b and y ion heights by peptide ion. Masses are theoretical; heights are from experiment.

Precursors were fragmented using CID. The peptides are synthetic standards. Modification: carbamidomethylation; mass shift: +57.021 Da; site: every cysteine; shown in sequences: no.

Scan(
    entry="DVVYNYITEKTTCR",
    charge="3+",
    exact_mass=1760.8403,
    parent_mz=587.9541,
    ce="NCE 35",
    ms2=[(175.119, 0.01, "y1"), (215.103, 0.08, "b2"), (218.602, 0.01, "y3^2"), (269.126, 0.01, "y4^2"), (314.171, 0.05, "b3"), (333.174, 0.01, "y5^2"), (335.150, 0.01, "y2"), (397.695, 0.01, "y6^2"), (436.197, 0.01, "y3"), (448.219, 0.03, "y7^2"), (477.234, 0.01, "b4"), (504.761, 0.01, "y8^2"), (537.245, 0.01, "y4"), (591.277, 0.01, "b5"), (613.309, 0.01, "b10^2"), (643.314, 0.08, "y10^2"), (663.832, 0.01, "b11^2"), (665.340, 0.01, "y5"), (714.356, 0.01, "b12^2"), (724.846, 0.53, "y11^2"), (754.341, 0.01, "b6"), (774.380, 1.00, "y12^2"), (794.372, 0.01, "b13^2"), (794.383, 0.01, "y6"), (867.425, 0.01, "b7"), (895.430, 0.01, "y7"), (968.472, 0.01, "b8"), (1097.515, 0.01, "b9"), (1225.610, 0.01, "b10")]
)

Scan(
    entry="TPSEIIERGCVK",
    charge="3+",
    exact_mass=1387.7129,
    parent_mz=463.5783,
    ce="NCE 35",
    ms2=[(147.113, 0.01, "y1"), (199.108, 0.14, "b2"), (203.610, 0.01, "y3^2"), (232.120, 0.01, "y4^2"), (246.181, 0.01, "y2"), (286.140, 0.01, "b3"), (310.171, 0.04, "y5^2"), (374.692, 0.03, "y6^2"), (415.182, 0.02, "b4"), (431.234, 0.11, "y7^2"), (463.233, 0.01, "y4"), (487.776, 0.21, "y8^2"), (492.261, 0.01, "b9^2"), (528.266, 0.02, "b5"), (552.298, 0.32, "y9^2"), (572.277, 0.02, "b10^2"), (595.814, 1.00, "y10^2"), (619.334, 0.01, "y5"), (621.811, 0.04, "b11^2"), (641.350, 0.01, "b6"), (644.340, 0.33, "y11^2"), (748.377, 0.01, "y6"), (770.393, 0.01, "b7"), (861.461, 0.01, "y7"), (926.494, 0.01, "b8"), (974.545, 0.01, "y8"), (983.516, 0.01, "b9"), (1103.588, 0.01, "y9"), (1143.546, 0.01, "b10")]
)

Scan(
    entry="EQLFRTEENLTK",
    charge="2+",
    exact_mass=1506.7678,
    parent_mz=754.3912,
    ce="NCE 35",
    ms2=[(248.160, 0.21, "y2"), (258.108, 0.04, "b2"), (361.245, 0.10, "y3"), (371.193, 0.03, "b3"), (417.714, 0.01, "y7^2"), (475.287, 0.48, "y4"), (495.764, 0.01, "y8^2"), (517.251, 0.02, "b8^2"), (518.261, 0.01, "b4"), (569.299, 0.10, "y9^2"), (574.273, 0.14, "b9^2"), (604.330, 0.33, "y5"), (625.841, 0.15, "y10^2"), (630.815, 0.17, "b10^2"), (674.362, 0.14, "b5"), (681.338, 0.38, "b11^2"), (689.870, 1.00, "y11^2"), (733.373, 0.05, "y6"), (775.410, 0.06, "b6"), (834.420, 0.16, "y7"), (904.452, 0.53, "b7"), (990.521, 0.10, "y8"), (1033.495, 0.77, "b8"), (1137.590, 0.11, "y9"), (1147.538, 0.41, "b9"), (1250.674, 0.14, "y10"), (1260.622, 0.84, "b10"), (1361.670, 0.62, "b11"), (1378.733, 0.02, "y11")]
)

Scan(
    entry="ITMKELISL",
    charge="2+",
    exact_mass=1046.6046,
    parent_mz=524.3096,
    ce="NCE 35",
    ms2=[(215.139, 0.14, "b2"), (219.134, 0.51, "y2"), (302.162, 0.01, "b5^2"), (332.218, 0.10, "y3"), (346.180, 0.01, "b3"), (415.246, 0.03, "b7^2"), (417.244, 0.01, "y7^2"), (445.302, 0.09, "y4"), (458.762, 0.23, "b8^2"), (467.768, 0.04, "y8^2"), (474.274, 0.02, "b4"), (574.345, 0.03, "y5"), (603.317, 0.02, "b5"), (702.440, 0.09, "y6"), (716.401, 0.20, "b6"), (829.485, 1.00, "b7"), (833.480, 0.44, "y7"), (916.517, 0.19, "b8"), (934.528, 0.07, "y8")]
)

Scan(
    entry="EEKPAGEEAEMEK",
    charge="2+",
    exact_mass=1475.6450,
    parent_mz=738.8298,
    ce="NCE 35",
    ms2=[(259.092, 0.01, "b2"), (276.155, 0.02, "y2"), (371.174, 0.01, "b7^2"), (387.187, 0.01, "b3"), (407.196, 0.06, "y3"), (433.184, 0.01, "y7^2"), (461.695, 0.01, "y8^2"), (484.240, 0.01, "b4"), (497.213, 0.01, "y9^2"), (536.238, 0.03, "y4"), (545.740, 0.05, "y10^2"), (555.277, 0.01, "b5"), (601.256, 0.03, "b11^2"), (607.276, 0.08, "y5"), (609.787, 0.39, "y11^2"), (612.299, 0.01, "b6"), (665.777, 0.08, "b12^2"), (674.308, 0.24, "y12^2"), (741.341, 0.01, "b7"), (865.361, 0.02, "y7"), (870.384, 0.02, "b8"), (922.382, 0.11, "y8"), (941.421, 0.01, "b9"), (993.419, 0.04, "y9"), (1070.464, 0.03, "b10"), (1090.472, 1.00, "y10"), (1201.504, 0.02, "b11"), (1218.567, 0.01, "y11"), (1330.547, 0.05, "b12")]
)